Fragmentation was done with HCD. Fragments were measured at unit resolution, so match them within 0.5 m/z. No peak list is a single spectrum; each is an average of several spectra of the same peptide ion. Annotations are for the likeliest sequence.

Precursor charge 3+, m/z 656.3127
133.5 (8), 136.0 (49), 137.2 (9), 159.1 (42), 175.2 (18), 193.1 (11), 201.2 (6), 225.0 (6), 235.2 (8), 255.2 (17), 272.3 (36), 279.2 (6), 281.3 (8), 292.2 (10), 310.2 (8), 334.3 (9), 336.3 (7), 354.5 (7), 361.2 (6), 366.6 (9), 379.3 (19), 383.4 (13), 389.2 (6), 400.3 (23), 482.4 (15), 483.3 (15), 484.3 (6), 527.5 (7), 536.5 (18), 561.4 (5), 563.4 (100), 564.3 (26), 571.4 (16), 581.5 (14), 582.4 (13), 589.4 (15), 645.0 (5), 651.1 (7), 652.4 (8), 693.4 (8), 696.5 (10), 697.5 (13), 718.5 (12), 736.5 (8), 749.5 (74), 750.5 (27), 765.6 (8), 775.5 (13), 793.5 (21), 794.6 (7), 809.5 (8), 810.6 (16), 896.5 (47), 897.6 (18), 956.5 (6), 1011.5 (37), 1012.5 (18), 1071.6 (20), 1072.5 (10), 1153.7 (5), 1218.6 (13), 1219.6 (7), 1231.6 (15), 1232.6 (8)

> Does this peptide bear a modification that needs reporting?
No, none to report.

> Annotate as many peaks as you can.
563.4 [y4] | 749.5 [y5] | 136.0 [imm Y] | 896.5 [y6] | 159.1 [imm W] | 1011.5 [y7] | 272.3 [y2] | 750.5 [y5 M+1] | 564.3 [y4 M+1] | 400.3 [y3] | 793.5 [b8] | 1071.6 [b10] | 379.3 [b4] | 175.2 [y1] | 536.5 [b10(2+)] | 897.6 [y6 M+1] | 1012.5 [y7 M+1] | 255.2 [y2-NH3] | 571.4 [b6-H2O] | 589.4 [b6] | 1231.6 [y9] | 383.4 [y3-NH3] | 775.5 [b13-H2O(2+) or b8-H2O] | 1218.6 [b11] | 718.5 [b7-H2O] | 292.2 [b3] | 1072.5 [b10 M+1] | 736.5 [b7] | 1232.6 [y9 M+1] | 1219.6 [b11 M+1] | 527.5 [b10-H2O(2+)] | 794.6 [b8 M+1] | 361.2 [b4-H2O] | 956.5 [b9] | 561.4 [a6]

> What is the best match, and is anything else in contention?
PGHSPLFGYDFWYQPR
Match probability: 0.99
Not ruled out: -

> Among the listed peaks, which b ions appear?
b3, b4, b6, b7, b8, b9, b10 and b11.